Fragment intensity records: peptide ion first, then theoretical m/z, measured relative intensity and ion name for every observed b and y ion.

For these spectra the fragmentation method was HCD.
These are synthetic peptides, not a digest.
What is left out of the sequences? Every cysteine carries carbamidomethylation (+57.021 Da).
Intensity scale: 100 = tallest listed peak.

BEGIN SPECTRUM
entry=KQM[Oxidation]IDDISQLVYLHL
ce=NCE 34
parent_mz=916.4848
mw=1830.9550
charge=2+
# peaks
257.161,8 = b2
269.161,100 = y2
382.245,19 = y3
404.196,5 = b3
430.713,3 = b7++
474.229,4 = b8++
517.280,4 = b4
538.258,5 = b9++
545.308,21 = y4
594.800,10 = b10++
632.307,4 = b5
644.377,7 = y5
747.334,8 = b6
757.461,3 = y6
860.418,8 = b7
947.450,3 = b8
972.551,7 = y8
1075.509,14 = b9
1085.635,2 = y9
1188.593,7 = b10
1200.662,3 = y10
1287.661,7 = b11
1315.689,6 = y11
1428.773,2 = y12
1450.725,3 = b12
1563.809,4 = b13
END SPECTRUM

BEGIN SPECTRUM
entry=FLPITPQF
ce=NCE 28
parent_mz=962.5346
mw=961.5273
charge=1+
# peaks
261.160,6 = b2
294.145,6 = y2
358.213,7 = b3
391.198,100 = y3
471.297,3 = b4
492.245,23 = y4
572.344,11 = b5
702.382,38 = y6
797.456,1 = b7
END SPECTRUM

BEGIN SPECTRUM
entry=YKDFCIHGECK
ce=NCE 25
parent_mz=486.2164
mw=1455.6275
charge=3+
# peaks
147.113,5 = y1
292.166,11 = b2
307.143,10 = y2
315.637,6 = y5++
357.649,1 = b5++
372.179,1 = y6++
407.193,3 = b3
452.194,6 = y7++
482.721,5 = b7++
493.208,15 = y4
525.728,16 = y8++
575.753,6 = b9++
583.242,100 = y9++
630.266,13 = y5
647.289,30 = y10++
655.768,1 = b10++
714.292,2 = b5
743.350,4 = y6
827.376,2 = b6
903.381,3 = y7
END SPECTRUM

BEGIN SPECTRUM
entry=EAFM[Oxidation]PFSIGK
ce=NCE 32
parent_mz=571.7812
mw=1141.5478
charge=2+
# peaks
147.113,4 = y1
201.087,11 = b2
204.134,16 = y2
317.218,7 = y3
324.689,2 = y6++
348.155,8 = b3
398.207,6 = y7++
404.250,15 = y4
471.741,5 = y8++
495.191,2 = b4
551.319,5 = y5
648.372,100 = y6
795.407,10 = y7
942.475,5 = y8
END SPECTRUM

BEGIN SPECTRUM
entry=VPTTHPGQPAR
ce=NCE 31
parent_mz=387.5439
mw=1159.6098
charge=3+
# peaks
172.108,3 = y3++
175.119,9 = y1
246.156,3 = y2
313.174,30 = y6++
343.209,21 = y3
381.704,17 = y7++
432.228,5 = y8++
471.267,4 = y4
482.752,17 = y9++
528.289,22 = y5
531.278,16 = y10++
625.342,100 = y6
762.401,5 = y7
863.448,5 = y8
964.496,3 = y9
END SPECTRUM

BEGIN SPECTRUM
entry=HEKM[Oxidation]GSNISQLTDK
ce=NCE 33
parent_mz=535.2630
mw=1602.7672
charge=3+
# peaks
147.113,19 = y1
262.140,19 = y2
267.109,12 = b2
343.650,6 = b6++
363.187,24 = y3
395.204,4 = b3
400.671,17 = b7++
457.213,8 = b8++
476.271,21 = y4
500.729,5 = b9++
542.239,2 = b4
564.759,7 = b10++
599.261,3 = b5
604.330,14 = y5
621.301,3 = b11++
669.340,4 = y12++
686.293,3 = b6
691.362,100 = y6
729.338,3 = b13++
733.861,4 = y13++
800.336,9 = b7
804.446,19 = y7
913.420,2 = b8
918.489,8 = y8
1000.452,1 = b9
1062.543,3 = y10
1128.510,2 = b10
1209.578,1 = y11
END SPECTRUM

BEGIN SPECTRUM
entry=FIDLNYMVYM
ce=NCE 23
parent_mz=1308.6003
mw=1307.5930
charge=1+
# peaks
313.122,5 = y2
603.314,13 = b5
706.294,5 = y5
766.377,41 = b6
897.417,46 = b7
996.486,100 = b8
1159.549,35 = b9
END SPECTRUM

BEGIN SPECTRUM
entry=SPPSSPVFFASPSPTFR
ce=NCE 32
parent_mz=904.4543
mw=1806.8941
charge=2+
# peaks
175.119,14 = y1
185.092,90 = b2
282.145,32 = b3
322.187,2 = y2
369.177,31 = b4
456.209,25 = b5
520.288,13 = y4
553.262,1 = b6
607.320,3 = y5
652.330,9 = b7
676.854,4 = y12++
704.373,48 = y6
720.370,1 = y13++
791.405,48 = y7
799.398,6 = b8
812.412,8 = y15++
860.938,69 = y16++
862.442,56 = y8
946.467,4 = b9
1009.510,49 = y9
1017.504,5 = b10
1156.579,49 = y10
1255.647,10 = y11
1352.700,100 = y12
1439.732,17 = y13
1526.764,15 = y14
1623.817,39 = y15
END SPECTRUM

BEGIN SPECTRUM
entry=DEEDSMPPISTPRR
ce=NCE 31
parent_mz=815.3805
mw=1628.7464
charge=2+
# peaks
175.119,14 = y1
245.077,9 = b2
374.119,7 = b3
413.748,4 = y7++
428.273,5 = y3
462.275,60 = y8++
489.146,6 = b4
527.795,7 = y9++
529.320,3 = y4
571.311,100 = y10++
576.178,13 = b5
616.353,5 = y5
628.824,15 = y11++
693.346,26 = y12++
707.219,1 = b6
757.867,85 = y13++
826.489,7 = y7
923.542,26 = y8
1054.583,2 = y9
1455.642,2 = b13
END SPECTRUM

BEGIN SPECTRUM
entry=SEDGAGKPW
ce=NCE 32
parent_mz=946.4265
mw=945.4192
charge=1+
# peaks
217.082,24 = b2
302.150,100 = y2
332.109,20 = b3
389.130,36 = b4
430.245,13 = y3
460.167,53 = b5
517.189,36 = b6
615.325,23 = y6
645.284,57 = b7
742.337,25 = b8
END SPECTRUM